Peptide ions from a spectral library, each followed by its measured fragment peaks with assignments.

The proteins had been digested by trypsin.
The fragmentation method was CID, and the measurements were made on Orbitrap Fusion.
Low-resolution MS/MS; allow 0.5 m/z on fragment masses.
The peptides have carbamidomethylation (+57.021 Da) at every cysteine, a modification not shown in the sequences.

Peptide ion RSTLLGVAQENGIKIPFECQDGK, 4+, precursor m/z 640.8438
364.24 <21> = b7++
399.80 <25> = b8++
458.36 <18> = b4
490.60 <58>
491.51 <24>
506.85 <11>
519.11 <12>
527.29 <11>
528.52 <51> = b10++
559.96 <13>
570.03 <15>
571.42 <24> = b5
572.88 <12>
582.60 <12>
588.28 <14>
600.67 <13>
601.76 <17>
603.03 <18>
604.20 <14>
605.09 <12>
606.29 <41>
607.27 <18>
611.61 <19>
612.49 <25>
613.50 <17>
614.44 <19>
618.43 <12>
623.12 <22>
624.96 <14>
628.48 <30> = b6
629.48 <36>
632.04 <28>
668.01 <20> = y11++
670.71 <26> = b13++
696.65 <43> = y12++
725.58 <19>
727.41 <74> = b7
728.42 <34> = b7 M+1
734.42 <34> = b14++
735.29 <13>
736.17 <23> = y6
737.43 <14>
738.29 <11>
743.44 <17>
745.06 <18>
753.63 <100> = y13++
754.52 <35>
763.77 <11>
782.36 <12>
791.21 <55> = b15++
792.29 <18>
798.61 <37> = b8
799.55 <34>
809.37 <21>
818.02 <49> = y14++
818.88 <17>
848.48 <25>
849.35 <19>
873.34 <13>
882.09 <39> = y15++
882.98 <12>
917.61 <26> = y16++
918.40 <12>
980.36 <28> = y8
Conf.: 99%

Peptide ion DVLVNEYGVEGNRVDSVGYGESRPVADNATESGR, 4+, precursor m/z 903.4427
328.20 <11> = b3
329.24 <3>
427.27 <8> = b4
653.40 <3>
670.38 <6> = b6
671.42 <4>
680.63 <8>
723.51 <5>
734.37 <4> = y7
745.08 <3>
772.77 <2>
773.60 <20> = y15++
774.67 <7>
775.42 <3>
797.21 <3>
812.89 <5>
816.52 <6>
821.81 <5>
832.04 <25> = y24+++
832.82 <3>
833.56 <4> = b7
834.43 <3> = b7 M+1
846.00 <12>
850.29 <27>
851.04 <3>
854.85 <5>
855.54 <5>
868.72 <5>
874.44 <3>
875.15 <21>
883.65 <29> = y17++
884.59 <11>
886.57 <3>
927.10 <46> = y27+++
927.88 <6>
932.80 <3>
952.36 <3>
975.64 <4>
976.64 <12> = y19++
977.58 <3>
981.58 <59> = y28+++
982.51 <6>
989.39 <4> = b9
1024.52 <23> = b19-H2O++ or y29+++
1025.27 <5>
1034.14 <13> = y20++
1034.76 <6>
1035.56 <3>
1056.67 <12>
1057.66 <3>
1062.33 <100> = b20++ or y30+++
1062.94 <90>
1063.91 <5>
1083.56 <4> = y21++
1089.62 <7>
1095.28 <28> = y31+++
1095.90 <56>
1096.82 <3>
1118.61 <3> = b10
1119.56 <2> = b10 M+1
1127.40 <5>
1133.24 <55> = y32+++
1134.06 <15>
1169.93 <6>
Conf.: 99%

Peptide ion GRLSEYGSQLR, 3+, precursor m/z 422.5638
136.12 <4> = immonium Y
175.15 <3> = y1
200.17 <3>
218.22 <10>
219.15 <3>
252.28 <7>
254.18 <3>
258.23 <3>
263.20 <8> = b5-H2O++
271.86 <34> = y5-H2O++ or b5++
280.78 <16> = y5++
288.25 <13> = y2
309.39 <4>
322.79 <4>
330.88 <8>
336.89 <12>
339.68 <31>
340.31 <12>
344.81 <15> = b6-H2O++
347.24 <9>
353.54 <100>
354.32 <17>
362.34 <26> = y6++
365.51 <3>
368.49 <6>
373.35 <6>
381.28 <4>
382.34 <29> = b7++
399.33 <3>
400.52 <5>
402.78 <3>
404.94 <11>
406.49 <4>
407.87 <5>
409.16 <12>
410.87 <83>
412.24 <5>
413.25 <70>
413.85 <84>
416.20 <12> = y3
480.49 <12>
481.31 <5>
489.70 <11> = b9++
490.41 <5>
503.28 <17> = y4
504.30 <5> = y4 M+1
520.50 <6>
525.51 <12>
526.47 <5>
531.29 <3>
537.43 <3>
542.33 <39>
543.31 <62> = b5
544.33 <12> = b5 M+1
546.40 <5> = b10++
547.52 <4>
560.34 <39> = y5
561.34 <12> = y5 M+1
569.99 <4>
705.33 <10>
706.41 <23> = b6
707.36 <9> = b6 M+1
723.41 <4> = y6
763.40 <4> = b7
Conf.: 99%